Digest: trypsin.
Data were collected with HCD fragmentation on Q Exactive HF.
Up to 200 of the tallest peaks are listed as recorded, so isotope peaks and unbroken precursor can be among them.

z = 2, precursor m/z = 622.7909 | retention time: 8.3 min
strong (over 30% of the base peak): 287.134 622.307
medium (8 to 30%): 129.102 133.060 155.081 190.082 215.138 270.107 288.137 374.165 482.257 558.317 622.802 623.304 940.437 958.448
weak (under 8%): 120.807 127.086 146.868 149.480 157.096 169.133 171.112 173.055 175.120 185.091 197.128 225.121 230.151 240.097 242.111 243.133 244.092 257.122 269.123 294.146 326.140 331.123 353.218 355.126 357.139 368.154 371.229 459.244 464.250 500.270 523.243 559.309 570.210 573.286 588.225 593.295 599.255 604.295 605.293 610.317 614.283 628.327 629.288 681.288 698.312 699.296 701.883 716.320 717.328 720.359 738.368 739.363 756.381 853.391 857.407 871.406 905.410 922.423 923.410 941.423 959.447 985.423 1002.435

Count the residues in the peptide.
It has 11 residues.

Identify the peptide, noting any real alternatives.
ELKEQQDSPGN
P(correct): 0.99

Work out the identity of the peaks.
mz,ion
133.060,y1+
190.082,y2+
287.134,y3+
374.165,y4+
1002.435,y9+
243.133,b2+
371.229,b3+
500.270,b4+
628.327,b5+
756.381,b6+
871.406,b7+
958.448,b8+
173.055,y2-NH3+
269.123,y3-H2O+
270.107,y3-NH3+
357.139,y4-NH3+
985.423,y9-NH3+
225.121,b2-H2O+
353.218,b3-H2O+
482.257,b4-H2O+
610.317,b5-H2O+
738.368,b6-H2O+
853.391,b7-H2O+
940.437,b8-H2O+
941.423,b8-NH3+
215.138,a2+
614.283,precursor-NH3++
127.086,internal-PG-CO
155.081,internal-PG
157.096,internal-SP-CO
185.091,internal-SP
242.111,internal-SPG
244.092,internal-QD
257.122,internal-QQ
331.123,internal-QDS
288.137,y3+ iso1
959.447,b8+ iso1

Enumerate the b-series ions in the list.
b2, b3, b4, b5, b6, b7 and b8.